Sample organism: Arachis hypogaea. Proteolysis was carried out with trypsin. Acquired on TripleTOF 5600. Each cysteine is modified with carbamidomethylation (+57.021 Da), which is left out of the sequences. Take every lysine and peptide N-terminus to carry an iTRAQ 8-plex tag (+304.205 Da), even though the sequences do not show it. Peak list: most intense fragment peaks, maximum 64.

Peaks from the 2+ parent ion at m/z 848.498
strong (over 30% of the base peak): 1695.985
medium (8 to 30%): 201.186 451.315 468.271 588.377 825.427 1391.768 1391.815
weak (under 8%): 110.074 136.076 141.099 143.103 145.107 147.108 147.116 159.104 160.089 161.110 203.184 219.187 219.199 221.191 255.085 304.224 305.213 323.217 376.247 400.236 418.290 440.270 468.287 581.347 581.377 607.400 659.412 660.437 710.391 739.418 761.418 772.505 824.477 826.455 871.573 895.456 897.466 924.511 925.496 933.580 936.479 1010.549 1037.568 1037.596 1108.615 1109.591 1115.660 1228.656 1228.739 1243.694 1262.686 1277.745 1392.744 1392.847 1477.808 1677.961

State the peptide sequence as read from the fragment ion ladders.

The neutral mass is 1694.981 Da for the 2+ precursor at m/z 848.498.

y-ion series, C-terminus onward, starting at 19.018 (water plus a proton):
y1 451.315: +432.297 = K(+304.21)
y2 588.377: +137.062 = H
y3 659.412: +71.035 = A
y4 772.505: +113.093 = L/I
y5 871.573: +99.068 = V
y(n) 1228.739: +357.166 = unidentified residues
Step from the final y ion to the whole peptide (MH+): 467.25 = Y with the terminal +304.21

Beginning at a proton (1.007), read the b ions from the N-terminus:
b1 468.271: +467.264 = Y with the terminal +304.21
b3 710.391: +242.120 = possibly E + L/I, or N + Q
b4 825.427: +115.036 = D
b5 924.511: +99.084 = V
b6 1037.596: +113.085 = L/I
b7 1108.615: +71.019 = A
Spacing between the final b ion and MH+ minus water: 569.36 = possibly H + K(+304.21)

From these steps alone: Y<gap 242.120>DVLAHK. L = Leu or Ile.

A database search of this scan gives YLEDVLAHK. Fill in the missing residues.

242.120 = LE (calculated 242.127)
Whole peptide: calculated 1694.982 Da, measured 1694.981.

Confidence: 0.99
Ion assignments:
451.315: y(1) +K
588.377: y(2) +H
659.412: y(3) +A
772.505: y(4) +L
871.573: y(5) +V
1228.739: y(8) +LED
468.271: b(1) +Y
710.391: b(3) +LE
825.427: b(4) +D
924.511: b(5) +V
1037.596: b(6) +L
1108.615: b(7) +A
1695.985: precursor
110.074: imm. H
136.076: imm. Y
305.213: whole tag